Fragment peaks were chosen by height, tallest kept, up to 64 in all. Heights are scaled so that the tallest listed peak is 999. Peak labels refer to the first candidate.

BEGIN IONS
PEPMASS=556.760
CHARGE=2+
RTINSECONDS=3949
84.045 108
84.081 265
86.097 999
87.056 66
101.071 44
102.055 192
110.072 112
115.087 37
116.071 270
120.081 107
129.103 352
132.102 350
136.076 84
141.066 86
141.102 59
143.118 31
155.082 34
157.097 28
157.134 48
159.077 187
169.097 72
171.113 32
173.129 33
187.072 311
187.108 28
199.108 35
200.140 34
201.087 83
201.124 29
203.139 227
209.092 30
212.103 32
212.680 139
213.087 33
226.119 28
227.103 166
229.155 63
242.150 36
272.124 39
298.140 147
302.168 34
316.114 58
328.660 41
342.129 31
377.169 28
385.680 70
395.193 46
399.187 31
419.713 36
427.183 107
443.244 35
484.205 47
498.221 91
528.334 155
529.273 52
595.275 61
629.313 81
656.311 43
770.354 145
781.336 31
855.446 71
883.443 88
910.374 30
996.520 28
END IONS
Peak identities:
mz,ion
132.102,y1
203.139,y2
629.313,y6
187.072,b2
316.114,b3
484.205,b5
781.336,b8
910.374,b9
159.077,a2
272.124,internal-AEA
298.140,internal-EPA
395.193,internal-EPAP
427.183,internal-EEPA
498.221,internal-PEAEA
595.275,internal-PAPEAE
84.045,imm E-H2O
86.097,imm L/I
102.055,imm E
Interpretation: GEEPAPEAEAL
Match confidence: firm
Backbone bonds with an ion: 6 of 10 | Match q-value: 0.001 | From protein: EKC/KEOPS complex subunit TP53RK (TP53RK, Q96S44) | Position in protein: 12-22 | Species: Homo sapiens | Precursor neutral mass: 1111.505 Da | Order not shown by the fragments: G1-E2, P4-A5, P6-A8

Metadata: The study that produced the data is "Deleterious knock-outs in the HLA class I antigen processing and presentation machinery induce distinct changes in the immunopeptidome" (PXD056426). The sample was sourced from Homo sapiens. Sample conditions: strain: HAP1; material: cultured cells; extract: HLA class I immunopeptides (W6/32 immunoprecipitation). No protease digestion was performed before the peptides were measured. MS instrument: Q Exactive HF | fragmentation: HCD.